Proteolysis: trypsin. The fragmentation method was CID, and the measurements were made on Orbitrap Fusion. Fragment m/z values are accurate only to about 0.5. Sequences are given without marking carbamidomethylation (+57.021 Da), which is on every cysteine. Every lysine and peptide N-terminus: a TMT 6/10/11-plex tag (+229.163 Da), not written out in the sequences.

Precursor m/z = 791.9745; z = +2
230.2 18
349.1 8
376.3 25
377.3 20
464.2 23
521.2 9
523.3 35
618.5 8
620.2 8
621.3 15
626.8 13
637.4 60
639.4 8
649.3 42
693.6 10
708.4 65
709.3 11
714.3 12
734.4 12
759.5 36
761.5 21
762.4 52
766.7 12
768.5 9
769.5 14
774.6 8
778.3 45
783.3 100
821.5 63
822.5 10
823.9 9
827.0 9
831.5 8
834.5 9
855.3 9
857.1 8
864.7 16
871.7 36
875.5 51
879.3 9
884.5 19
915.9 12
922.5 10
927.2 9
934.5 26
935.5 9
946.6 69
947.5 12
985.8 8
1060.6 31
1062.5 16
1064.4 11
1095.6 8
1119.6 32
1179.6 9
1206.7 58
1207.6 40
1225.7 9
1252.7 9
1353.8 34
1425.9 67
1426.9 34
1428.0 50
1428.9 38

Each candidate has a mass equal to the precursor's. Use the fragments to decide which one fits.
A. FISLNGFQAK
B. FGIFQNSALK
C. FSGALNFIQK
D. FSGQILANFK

D, sequence FSGQILANFK. Matched b and y ion counts: 4 for A, 6 for B, 8 for C and 17 for D.

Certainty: 99%
Ions assigned:
349.1 → a1
376.3 → y1
377.3 → b1
464.2 → b2
521.2 → b3
523.3 → y2
621.3 → a4
637.4 → y3
649.3 → b4
708.4 → y4
709.3 → y4 iso1
762.4 → b5
783.3 → precursor-H2O(2+)
821.5 → y5
822.5 → y5 iso1
875.5 → b6
934.5 → y6
935.5 → y6 iso1
946.6 → b7
947.5 → b7 iso1
1060.6 → b8
1119.6 → y8
1179.6 → a9
1206.7 → y9